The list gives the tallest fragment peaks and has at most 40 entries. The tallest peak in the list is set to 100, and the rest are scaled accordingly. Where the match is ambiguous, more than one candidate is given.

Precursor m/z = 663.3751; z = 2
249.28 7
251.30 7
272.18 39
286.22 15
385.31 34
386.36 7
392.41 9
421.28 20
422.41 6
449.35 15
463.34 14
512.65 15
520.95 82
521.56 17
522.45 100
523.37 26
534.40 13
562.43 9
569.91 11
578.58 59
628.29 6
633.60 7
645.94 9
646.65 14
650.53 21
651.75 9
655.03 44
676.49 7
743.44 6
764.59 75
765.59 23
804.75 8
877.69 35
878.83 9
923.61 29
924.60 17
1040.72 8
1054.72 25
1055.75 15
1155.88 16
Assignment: AVDYINKHLPR - 99%
Modifications: none | Bond coverage: 9 of 10 | Protein: Alpha-2-HS-glycoprotein (AHSG, P12763) | Residues the ladder does not order: P10-R11
Annotated peaks:
- 272.18: y2+
- 385.31: y3+
- 522.45: y4+
- 650.53: y5+
- 764.59: y6+
- 877.69: y7+
- 1040.72: y8+
- 520.95: y8++
- 1155.88: y9+
- 578.58: y9++
- 628.29: y10++
- 286.22: b3+
- 449.35: b4+
- 562.43: b5+
- 676.49: b6+
- 804.75: b7+
- 1054.72: b9+
- 633.60: y5-NH3+
- 923.61: b8-H2O+
- 421.28: a4+
- 534.40: a5+
- 386.36: y3+ iso1
- 523.37: y4+ iso1
- 765.59: y6+ iso1
- 878.83: y7+ iso1
- 1055.75: b9+ iso1

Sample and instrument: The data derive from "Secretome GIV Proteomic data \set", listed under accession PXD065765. The sample was sourced from Grouper iridovirus. Sample conditions: strain: grouper kidney (GK) cell line; material: culture supernatant (secretome); treatment: Grouper iridovirus infection; dose: MOI 0.1; time: 24 hours post infection; extract: 0.1 µm filtered, 3 kDa concentrated supernatant proteins. The protease here was trypsin. Mass spectrometer LTQ Orbitrap Velos, fragmentation CID. Expect fragment mass errors of up to 0.5 m/z.